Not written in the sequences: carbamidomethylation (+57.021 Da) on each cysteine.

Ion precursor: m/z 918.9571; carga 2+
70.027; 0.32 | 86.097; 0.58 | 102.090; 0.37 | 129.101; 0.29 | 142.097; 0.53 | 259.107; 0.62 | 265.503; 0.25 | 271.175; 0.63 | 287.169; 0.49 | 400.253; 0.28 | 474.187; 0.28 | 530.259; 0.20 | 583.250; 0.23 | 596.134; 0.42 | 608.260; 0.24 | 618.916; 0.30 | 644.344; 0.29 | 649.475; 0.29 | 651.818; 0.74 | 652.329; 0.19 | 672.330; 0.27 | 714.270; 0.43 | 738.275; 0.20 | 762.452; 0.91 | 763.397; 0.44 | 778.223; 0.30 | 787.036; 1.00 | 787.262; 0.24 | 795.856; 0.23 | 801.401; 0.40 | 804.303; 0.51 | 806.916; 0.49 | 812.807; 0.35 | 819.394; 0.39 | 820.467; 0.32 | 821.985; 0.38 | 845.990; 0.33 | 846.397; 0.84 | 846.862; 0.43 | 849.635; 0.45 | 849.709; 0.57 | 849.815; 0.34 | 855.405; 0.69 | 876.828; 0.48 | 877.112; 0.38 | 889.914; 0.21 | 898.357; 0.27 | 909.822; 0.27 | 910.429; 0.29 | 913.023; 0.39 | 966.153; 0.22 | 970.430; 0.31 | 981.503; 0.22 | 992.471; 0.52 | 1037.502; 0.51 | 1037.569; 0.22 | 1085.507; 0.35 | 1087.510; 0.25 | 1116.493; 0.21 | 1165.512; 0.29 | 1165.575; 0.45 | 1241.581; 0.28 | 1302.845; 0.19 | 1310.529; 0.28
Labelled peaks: 820.467 (y8), 1037.502 (y10), 1165.575 (y11), 651.818 (y12 2+), 855.405 (y15 2+), 259.107 (b2), 672.330 (b5), 271.175 (y2-NH3), 846.397 (y15-H2O 2+), 910.429 (precursor-NH3 2+), 86.097 (Imm-L/I)
Best hit: [+27.9949]-VMLYHQGCFAGGTVLR
Confidence: 0.30
Also possible: other (0.70)
Precursor neutral mass: 1835.900 Da

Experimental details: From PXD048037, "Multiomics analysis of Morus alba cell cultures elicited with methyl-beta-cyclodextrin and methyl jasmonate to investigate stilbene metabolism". Sample source (organism): Morus alba. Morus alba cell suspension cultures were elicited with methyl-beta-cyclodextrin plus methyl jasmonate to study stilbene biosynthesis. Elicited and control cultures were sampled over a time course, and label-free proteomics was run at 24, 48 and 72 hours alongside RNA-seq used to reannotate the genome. The sample: material: suspension culture cells; extract: total protein, phenol extraction, tryptic digest; time: 48 h. Protein cleavage by trypsin. Mass spectrometer: 6550 iFunnel Q-TOF LC/MS. Fragmentation method: CID.